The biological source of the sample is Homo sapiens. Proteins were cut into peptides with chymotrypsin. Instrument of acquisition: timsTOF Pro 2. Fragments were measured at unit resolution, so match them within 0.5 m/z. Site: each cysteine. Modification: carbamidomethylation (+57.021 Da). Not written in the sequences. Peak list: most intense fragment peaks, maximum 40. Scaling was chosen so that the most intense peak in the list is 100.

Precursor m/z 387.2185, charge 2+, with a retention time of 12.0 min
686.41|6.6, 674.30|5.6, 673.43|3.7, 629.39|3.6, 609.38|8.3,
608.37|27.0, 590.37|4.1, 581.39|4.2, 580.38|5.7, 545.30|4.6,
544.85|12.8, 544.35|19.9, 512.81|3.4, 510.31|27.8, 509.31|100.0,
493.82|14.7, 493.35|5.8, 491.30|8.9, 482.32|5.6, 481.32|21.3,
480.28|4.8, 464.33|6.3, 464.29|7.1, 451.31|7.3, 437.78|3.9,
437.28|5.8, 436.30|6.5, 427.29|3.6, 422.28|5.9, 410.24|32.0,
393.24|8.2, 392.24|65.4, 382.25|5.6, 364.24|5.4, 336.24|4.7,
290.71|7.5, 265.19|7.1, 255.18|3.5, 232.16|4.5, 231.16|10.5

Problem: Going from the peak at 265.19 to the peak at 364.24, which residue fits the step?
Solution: Gap: 99.05 | Match: valine (V) | Residue mass: 99.07

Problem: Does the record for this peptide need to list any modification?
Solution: No, none to report.

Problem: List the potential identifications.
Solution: SGKHVVF
Confidence in the match: 0.99
Next best: none

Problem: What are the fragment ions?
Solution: 265.19 y_2, 364.24 y_3, 629.39 y_5, 686.41 y_6, 410.24 b_4, 509.31 b_5, 608.37 b_6, 255.18 b_3-H2O, 392.24 b_4-H2O, 491.30 b_5-H2O, 590.37 b_6-H2O, 382.25 a_4, 481.32 a_5, 580.38 a_6, 510.31 b_5 13C, 609.38 b_6 13C

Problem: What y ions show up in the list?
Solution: y2, y3, y5 and y6.

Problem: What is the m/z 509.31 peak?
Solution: Peak at m/z 509.31, assigned b_5: the first 5 residues (SGKHV), charge 1+.

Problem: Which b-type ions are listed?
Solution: b4, b5 and b6.